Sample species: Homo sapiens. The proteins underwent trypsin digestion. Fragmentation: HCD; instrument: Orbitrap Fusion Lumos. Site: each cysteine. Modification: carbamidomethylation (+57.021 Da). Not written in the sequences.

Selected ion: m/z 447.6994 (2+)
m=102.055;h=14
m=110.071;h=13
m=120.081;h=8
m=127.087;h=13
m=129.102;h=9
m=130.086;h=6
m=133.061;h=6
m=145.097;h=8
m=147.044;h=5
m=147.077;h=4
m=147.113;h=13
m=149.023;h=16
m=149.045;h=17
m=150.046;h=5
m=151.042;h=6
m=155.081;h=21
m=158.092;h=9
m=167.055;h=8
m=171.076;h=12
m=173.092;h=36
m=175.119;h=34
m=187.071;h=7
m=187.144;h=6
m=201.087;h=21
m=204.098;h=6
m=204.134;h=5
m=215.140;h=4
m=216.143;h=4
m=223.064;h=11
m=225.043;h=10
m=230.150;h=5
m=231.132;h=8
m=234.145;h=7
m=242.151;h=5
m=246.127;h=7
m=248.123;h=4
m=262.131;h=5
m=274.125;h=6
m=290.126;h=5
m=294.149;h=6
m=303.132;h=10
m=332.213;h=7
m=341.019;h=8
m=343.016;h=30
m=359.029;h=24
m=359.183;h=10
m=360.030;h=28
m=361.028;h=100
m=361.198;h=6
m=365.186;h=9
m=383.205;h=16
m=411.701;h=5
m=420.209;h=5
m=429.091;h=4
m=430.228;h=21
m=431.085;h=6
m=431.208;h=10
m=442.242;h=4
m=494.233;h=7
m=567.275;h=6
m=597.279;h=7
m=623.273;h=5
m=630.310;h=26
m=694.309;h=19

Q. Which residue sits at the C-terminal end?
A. K, that is, lysine.

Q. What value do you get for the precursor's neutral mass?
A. The m/z less the proton mass (1.00728), all multiplied by 2, is 893.384 Da.

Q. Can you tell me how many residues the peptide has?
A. It has 8 residues.

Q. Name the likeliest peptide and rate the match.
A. AEAEEAM(+15.99)K (confidence 99%)

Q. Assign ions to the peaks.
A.
a2: 173.092
y6-CH4SO: 630.310
b2: 201.087
y4-CH4SO: 430.228
y6: 694.309
imm E: 102.055
y1: 147.113
y5-H2O++: 303.132
y3: 365.186
y1-H2O: 129.102
y4: 494.233
y1-NH3: 130.086
y2: 294.149
y5: 623.273
y2-CH4SO: 230.150

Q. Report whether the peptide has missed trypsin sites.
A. The peptide contains none.

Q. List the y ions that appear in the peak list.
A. y1, y2, y3, y4, y5 and y6.